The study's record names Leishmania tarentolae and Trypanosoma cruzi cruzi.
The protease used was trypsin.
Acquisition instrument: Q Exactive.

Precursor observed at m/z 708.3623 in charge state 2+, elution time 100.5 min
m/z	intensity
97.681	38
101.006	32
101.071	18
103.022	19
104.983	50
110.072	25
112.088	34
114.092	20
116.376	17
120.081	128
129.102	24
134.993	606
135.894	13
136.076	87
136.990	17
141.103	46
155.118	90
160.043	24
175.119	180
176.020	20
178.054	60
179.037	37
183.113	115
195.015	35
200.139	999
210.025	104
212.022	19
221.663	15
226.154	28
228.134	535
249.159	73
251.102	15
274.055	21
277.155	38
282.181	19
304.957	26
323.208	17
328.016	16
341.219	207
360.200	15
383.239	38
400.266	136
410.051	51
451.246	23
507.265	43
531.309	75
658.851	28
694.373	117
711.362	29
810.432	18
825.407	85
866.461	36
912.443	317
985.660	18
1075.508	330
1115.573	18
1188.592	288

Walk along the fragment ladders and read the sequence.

Neutral mass 1414.710 Da (precursor m/z 708.3623, 2+).

From the C-terminus, the y series, with water plus one proton (19.018) as its origin:
y1 175.119: +156.101 = R
y3 400.266: +225.147 = possibly K + P
y4 531.309: +131.043 = M
y5 694.373: +163.064 = Y
y6 825.407: +131.034 = M
y7 912.443: +87.036 = S
y8 1075.508: +163.065 = Y
y9 1188.592: +113.084 = L/I
Gap from the last y ion to MH+: 227.13 = possibly A + R, or L/I + N, or Q + V

b series read N-terminus first; origin at a proton (1.007):
b2 228.134: +227.127 = possibly A + R, or L/I + N, or Q + V
b3 341.219: +113.085 = L/I

So far the sequence reads <227.127>LYSMYM<225.147>R, with masses in place of the unread parts. L stands for leucine or isoleucine, which have the same mass.

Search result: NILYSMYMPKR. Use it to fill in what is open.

The gap of 227.127 is NI, calculated 227.127.
The gap of 225.147 is PK, calculated 225.148.
Whole peptide: calculated 1414.710 Da, measured 1414.710.

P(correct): 0.99
What each peak is:
175.119	y1
400.266	y3
531.309	y4
694.373	y5
825.407	y6
912.443	y7
1075.508	y8
1188.592	y9
228.134	b2
341.219	b3
383.239	y3-NH3
323.208	b3-H2O
200.139	a2
226.154	internal-PK
249.159	internal-LY-CO
251.102	internal-YS
277.155	internal-LY
112.088	imm R-NH3
136.076	imm Y